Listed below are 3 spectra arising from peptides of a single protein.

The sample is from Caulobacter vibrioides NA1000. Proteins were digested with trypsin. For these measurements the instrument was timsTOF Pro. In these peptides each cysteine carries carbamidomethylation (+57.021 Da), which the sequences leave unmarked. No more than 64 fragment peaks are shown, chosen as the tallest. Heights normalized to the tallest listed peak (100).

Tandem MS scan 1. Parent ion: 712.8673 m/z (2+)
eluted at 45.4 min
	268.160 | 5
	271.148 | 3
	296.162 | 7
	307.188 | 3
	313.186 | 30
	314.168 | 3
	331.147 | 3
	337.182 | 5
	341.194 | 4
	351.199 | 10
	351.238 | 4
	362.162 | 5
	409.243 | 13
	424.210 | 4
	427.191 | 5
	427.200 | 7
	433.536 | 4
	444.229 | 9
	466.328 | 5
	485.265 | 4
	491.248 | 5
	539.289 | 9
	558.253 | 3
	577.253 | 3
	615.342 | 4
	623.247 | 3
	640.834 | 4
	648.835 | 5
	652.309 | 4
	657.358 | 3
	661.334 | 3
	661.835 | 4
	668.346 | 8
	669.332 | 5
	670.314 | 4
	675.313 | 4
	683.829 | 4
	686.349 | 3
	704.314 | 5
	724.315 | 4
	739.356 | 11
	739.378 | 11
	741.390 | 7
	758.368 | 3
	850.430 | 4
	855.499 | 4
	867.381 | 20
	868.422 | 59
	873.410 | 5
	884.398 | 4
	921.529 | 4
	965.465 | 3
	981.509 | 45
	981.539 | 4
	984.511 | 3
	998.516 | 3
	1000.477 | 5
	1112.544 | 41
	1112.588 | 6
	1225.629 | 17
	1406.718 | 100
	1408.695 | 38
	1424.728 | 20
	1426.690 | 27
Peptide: QALMIEAMQYVK
Confidence in the match: almost certain
Could also be: none found
Identified fragments: 868.422 [y7+], 981.509 [y8+], 1112.544 [y9+], 313.186 [b3+], 1424.728 [parent+], 1225.629 [y10+], 409.243 [y3+], 739.378 [y6+], 444.229 [b4+], 668.346 [y5+], 296.162 [b3-NH3+], 427.200 [b4-NH3+], 669.332 [b6-NH3+], 648.835 [y11++], 314.168 [int IEA], 686.349 [b6+]

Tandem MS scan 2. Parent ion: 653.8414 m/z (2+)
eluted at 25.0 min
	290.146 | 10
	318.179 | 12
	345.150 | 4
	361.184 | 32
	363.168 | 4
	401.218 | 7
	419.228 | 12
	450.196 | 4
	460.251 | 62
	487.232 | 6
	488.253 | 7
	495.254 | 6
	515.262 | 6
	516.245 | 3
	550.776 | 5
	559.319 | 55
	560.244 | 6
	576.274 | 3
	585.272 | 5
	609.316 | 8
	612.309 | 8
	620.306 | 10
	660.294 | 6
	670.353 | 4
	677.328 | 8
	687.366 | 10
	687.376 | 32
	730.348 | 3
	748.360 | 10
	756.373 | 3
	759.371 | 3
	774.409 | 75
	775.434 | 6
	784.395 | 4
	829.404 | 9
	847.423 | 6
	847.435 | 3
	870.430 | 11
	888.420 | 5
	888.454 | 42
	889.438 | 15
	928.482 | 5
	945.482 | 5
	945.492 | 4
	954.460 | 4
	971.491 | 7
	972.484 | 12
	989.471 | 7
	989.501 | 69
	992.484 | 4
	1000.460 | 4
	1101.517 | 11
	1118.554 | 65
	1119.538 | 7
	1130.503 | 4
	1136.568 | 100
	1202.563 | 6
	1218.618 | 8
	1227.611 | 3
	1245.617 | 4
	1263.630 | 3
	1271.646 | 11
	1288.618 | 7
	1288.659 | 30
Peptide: AVFTNSQVVADR
Confidence in the match: almost certain
Could also be: none found
Identified fragments: 1136.568 [y10+], 774.409 [y7+], 989.501 [y9+], 1118.554 [y10-H2O+], 460.251 [y4+], 559.319 [y5+], 888.454 [y8+], 361.184 [y3+], 687.376 [y6+], 419.228 [b4+], 972.484 [y9-NH3+], 318.179 [b3+], 748.360 [b7+], 620.306 [b6+], 290.146 [y2+], 1218.618 [y11-NH3+], 609.316 [y11-H2O++], 401.218 [b4-H2O+], 971.491 [y9-H2O+], 1119.538 [y10-NH3+], 515.262 [b5-H2O+], 495.254 [y9++], 928.482 [b9-H2O+], 670.353 [y6-NH3+], 363.168 [int FTN], 450.196 [int FTNS], 847.435 [b8+], 516.245 [b5-NH3+], 730.348 [b7-H2O+]

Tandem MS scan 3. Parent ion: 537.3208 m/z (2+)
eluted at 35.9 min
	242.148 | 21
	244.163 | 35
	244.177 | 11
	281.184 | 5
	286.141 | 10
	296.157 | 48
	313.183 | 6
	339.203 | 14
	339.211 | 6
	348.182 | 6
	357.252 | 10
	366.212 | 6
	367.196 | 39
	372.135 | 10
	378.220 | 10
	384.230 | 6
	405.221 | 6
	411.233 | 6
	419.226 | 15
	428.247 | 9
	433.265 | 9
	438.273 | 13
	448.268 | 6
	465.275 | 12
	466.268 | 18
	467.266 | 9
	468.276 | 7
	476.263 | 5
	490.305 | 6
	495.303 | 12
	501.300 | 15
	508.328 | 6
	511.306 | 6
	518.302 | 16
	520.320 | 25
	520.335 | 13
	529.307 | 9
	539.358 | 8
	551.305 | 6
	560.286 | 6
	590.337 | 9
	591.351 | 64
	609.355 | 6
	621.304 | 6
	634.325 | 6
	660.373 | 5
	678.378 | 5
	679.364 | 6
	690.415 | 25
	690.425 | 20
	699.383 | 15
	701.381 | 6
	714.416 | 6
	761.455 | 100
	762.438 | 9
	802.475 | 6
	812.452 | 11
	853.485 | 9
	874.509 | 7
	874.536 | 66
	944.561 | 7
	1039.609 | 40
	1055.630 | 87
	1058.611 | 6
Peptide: QALAVAYLPK
Confidence in the match: almost certain
Could also be: none found
Identified fragments: 761.455 [y7+], 874.536 [y8+], 591.351 [y5+], 296.157 [b3-NH3+], 367.196 [b4-NH3+], 244.163 [y2+], 520.320 [y4+], 690.415 [y6+], 242.148 [int AVA], 466.268 [b5-NH3+], 699.383 [b7-H2O+], 465.275 [b5-H2O+], 812.452 [b8-H2O+], 357.252 [y3+], 313.183 [b3+], 366.212 [b4-H2O+], 384.230 [b4+]

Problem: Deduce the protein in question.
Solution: Glycosyltransferase (CCNA_01065, A0A0H3C5G2).

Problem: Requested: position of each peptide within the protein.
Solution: AVFTNSQVVADR (131-142), QALMIEAMQYVK (185-196), QALAVAYLPK (247-256).

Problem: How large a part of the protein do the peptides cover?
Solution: Coverage: 34 of 345 residues, 10%.